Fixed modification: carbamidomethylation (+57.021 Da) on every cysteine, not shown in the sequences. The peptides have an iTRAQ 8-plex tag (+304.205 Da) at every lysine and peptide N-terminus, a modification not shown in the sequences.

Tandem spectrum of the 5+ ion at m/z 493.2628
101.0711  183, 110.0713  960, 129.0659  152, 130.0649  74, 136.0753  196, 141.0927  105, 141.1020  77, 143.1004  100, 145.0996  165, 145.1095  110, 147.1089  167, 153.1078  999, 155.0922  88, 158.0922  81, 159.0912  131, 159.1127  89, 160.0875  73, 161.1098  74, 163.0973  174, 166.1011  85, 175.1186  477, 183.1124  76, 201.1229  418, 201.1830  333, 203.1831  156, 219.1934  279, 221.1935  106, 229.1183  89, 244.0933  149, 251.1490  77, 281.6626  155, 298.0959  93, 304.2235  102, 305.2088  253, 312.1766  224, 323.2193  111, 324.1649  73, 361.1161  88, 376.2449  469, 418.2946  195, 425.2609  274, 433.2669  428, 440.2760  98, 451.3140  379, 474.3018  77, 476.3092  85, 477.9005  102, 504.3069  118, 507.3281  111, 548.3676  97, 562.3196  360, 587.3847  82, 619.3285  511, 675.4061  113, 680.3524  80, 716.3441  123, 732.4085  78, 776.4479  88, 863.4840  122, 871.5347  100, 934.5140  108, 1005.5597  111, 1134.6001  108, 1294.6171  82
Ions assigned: H immonium = 110.0713 | b4 = 619.3285 | y1 = 175.1186 | b1 = 376.2449 | b2 = 433.2669 | IS internal = 201.1229 | y4 = 562.3196 | y3 = 425.2609 | whole tag = 305.2088 | y2 = 312.1766 | GA-CO internal = 101.0711 | y4 2+ = 281.6626 | GA internal = 129.0659 | GAD internal = 244.0933 | y12 2+ = 716.3441 | y7 = 863.4840 | b3 = 504.3069 | y5 = 675.4061 | y9 = 1005.5597 | y8 = 934.5140 | y10 = 1134.6001 | y12 3+ = 477.9005 | HC internal = 298.0959 | DI internal = 229.1183 | y6 = 776.4479 | CEA internal = 361.1161 | a3 = 476.3092 | y11 = 1294.6171 | y1-NH3 = 158.0922 | b5 = 732.4085 | IH internal = 251.1490 | IS-H2O internal = 183.1124 | SVH internal = 324.1649
Best candidate: AGADIISVHCEAASTIHLHR (prob. 0.99)
Modified residues: only the fixed ones | Monoisotopic mass: 2461.2803 Da | Error: -1.1 ppm | Matched intensity: 58% | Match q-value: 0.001 | Protein match: ribulose-phosphate 3-epimerase (PCOR1329_LOCUS3446, A0ABN9PRF4) | Neutral mass: 2461.278 Da

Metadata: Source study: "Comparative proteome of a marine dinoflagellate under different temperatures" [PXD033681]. Organism(s): Prorocentrum donghaiense. Sample conditions: material: cells; medium: K medium in filtered seawater (30 psu); itraq mix: 19, 22, 25 and 28 °C, two biological replicates each. Proteolytic enzyme: trypsin. The peptide ions were fragmented by HCD; the mass spectrometer was Q Exactive.